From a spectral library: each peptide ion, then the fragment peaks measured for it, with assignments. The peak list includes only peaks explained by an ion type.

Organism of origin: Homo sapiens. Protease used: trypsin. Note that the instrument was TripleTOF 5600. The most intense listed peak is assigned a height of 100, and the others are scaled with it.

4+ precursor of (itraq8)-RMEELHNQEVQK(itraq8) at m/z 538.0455
110.071	100	imm H
243.109	8	internal NQ
251.148	8	internal LH
252.108	5	internal HN
305.211	10	whole tag
361.201	8	b3(2+)
451.318	57	y1
561.364	10	y2-H2O
562.353	43	y2-NH3
579.378	26	y2
671.850	4	b8(2+)
678.448	18	y3
721.405	7	b3
807.479	7	y4
850.438	83	b4
935.533	7	a5
935.547	9	y5
963.521	34	b5
1072.585	23	a6
1100.589	17	b6
1214.621	28	b7
1314.690	8	a8
1342.694	7	b8
1454.725	10	b9-NH3
1471.721	24	b9
How sure: 99%

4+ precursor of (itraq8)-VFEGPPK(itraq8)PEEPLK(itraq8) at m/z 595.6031
211.145	7	internal PL
227.104	34	internal PE
277.120	16	internal FE
305.209	50	whole tag
331.231	17	y3(2+)
376.282	17	a1
404.279	100	b1
451.316	90	y1
453.198	5	internal PEEP
523.354	9	a2
530.355	10	internal PK(itraq8)
548.336	11	y9(3+)
551.349	41	b2
564.402	26	y2
627.414	7	internal PPK(itraq8)
652.392	8	a3
661.453	50	y3
680.386	17	b3
682.418	24	b7(2+)
737.412	58	b4
790.499	7	y4
1016.586	15	y6
How sure: 99%